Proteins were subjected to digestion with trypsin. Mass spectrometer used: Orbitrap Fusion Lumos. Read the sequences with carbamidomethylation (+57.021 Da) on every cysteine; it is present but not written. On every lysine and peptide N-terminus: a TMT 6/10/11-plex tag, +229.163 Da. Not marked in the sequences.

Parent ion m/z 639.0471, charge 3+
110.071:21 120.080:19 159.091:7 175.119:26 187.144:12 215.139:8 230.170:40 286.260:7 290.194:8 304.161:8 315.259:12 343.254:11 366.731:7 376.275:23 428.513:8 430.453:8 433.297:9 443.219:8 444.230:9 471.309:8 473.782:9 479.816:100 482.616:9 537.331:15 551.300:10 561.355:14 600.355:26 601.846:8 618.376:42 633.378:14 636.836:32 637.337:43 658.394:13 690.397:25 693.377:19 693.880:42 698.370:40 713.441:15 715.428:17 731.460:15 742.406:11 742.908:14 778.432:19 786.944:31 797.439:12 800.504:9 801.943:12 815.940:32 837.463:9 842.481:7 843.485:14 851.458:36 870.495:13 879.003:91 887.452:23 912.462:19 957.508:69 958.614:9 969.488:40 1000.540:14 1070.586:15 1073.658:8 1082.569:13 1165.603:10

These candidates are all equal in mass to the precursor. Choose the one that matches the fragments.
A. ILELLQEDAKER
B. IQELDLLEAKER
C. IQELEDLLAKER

C fits best. b and y ions matched to peaks: 5 for A, 10 for B and 17 for C.

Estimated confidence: high
What each peak is:
y1: 175.12
y2: 304.16
y4++: 366.73
y6: 958.61
y6++: 479.82
y7: 1073.66
y7++: 537.33
y8++: 601.85
y9++: 658.39
y11++: 786.94
b1: 343.25
b2: 471.31
b3: 600.36
b4: 713.44
b5: 842.48
b6: 957.51
b7: 1070.59
y4-NH3: 715.43
y11-NH3++: 778.43
a1: 315.26
precursor-NH3+++: 633.38
whole tag: 230.17